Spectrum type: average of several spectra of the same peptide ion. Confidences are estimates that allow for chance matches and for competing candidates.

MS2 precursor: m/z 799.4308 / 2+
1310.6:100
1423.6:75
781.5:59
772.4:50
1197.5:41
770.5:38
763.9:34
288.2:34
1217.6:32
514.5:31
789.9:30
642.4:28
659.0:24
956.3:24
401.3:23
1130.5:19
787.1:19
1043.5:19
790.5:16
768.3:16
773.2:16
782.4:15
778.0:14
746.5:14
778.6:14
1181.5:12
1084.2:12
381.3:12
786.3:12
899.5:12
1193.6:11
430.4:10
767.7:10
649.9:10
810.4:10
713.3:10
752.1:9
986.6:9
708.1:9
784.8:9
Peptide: Q(pyro)AVVSSGSEGAQLLLR - very high
Modifications: cyclisation to pyroglutamate on Q1
Chemical formula: C68H116N20O24
Theoretical neutral mass: 1596.8471 Da
Explained intensity: 61%
Backbone bonds with an ion: 13 of 15
Order taken from the database: Q1-V3
What each peak is: 1310.6 b14+ | 1423.6 b15+ | 1197.5 b13+ | 770.5 y7+ | 288.2 y2+ | 1217.6 y12+ | 514.5 y4+ | 642.4 y5+ | 659.0 y13++ | 956.3 b11+ | 401.3 y3+ | 1130.5 y11+ | 1043.5 y10+ | 790.5 precursor-H2O++ | 1084.2 b12+ | 381.3 b4+ | 899.5 y8+ | 649.9 y13-H2O++ | 810.4 b9-H2O+ | 713.3 y6+ | 986.6 y9+

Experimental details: The sample under study is from Schizosaccharomyces pombe. Fragment ions were generated by CID. The fragment scans are low resolution (about ±0.5 m/z).